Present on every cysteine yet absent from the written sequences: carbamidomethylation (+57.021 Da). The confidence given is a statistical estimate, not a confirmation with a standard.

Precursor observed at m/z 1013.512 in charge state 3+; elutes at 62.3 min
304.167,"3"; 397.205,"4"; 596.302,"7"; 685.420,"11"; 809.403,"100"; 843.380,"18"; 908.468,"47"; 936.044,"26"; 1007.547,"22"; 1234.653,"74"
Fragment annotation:
y3 397.205
int(PAANIE) 596.302
y7 809.403
y8 908.468
y9 1007.547
y12 1234.653
Proposed peptide: QVCSVAGSTPAANIEATFGAVVVPTDVYSK (60%)
Measured neutral mass: 3037.514 Da

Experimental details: The analysed material came from Clavibacter nebraskensis NCPPB 2581. The sample: material: bacterial secretome; strain: DOAB232 (weakly aggressive); medium: tomato xylem sap (non-host). Proteins were proteolysed with trypsin. Measured on Q Exactive.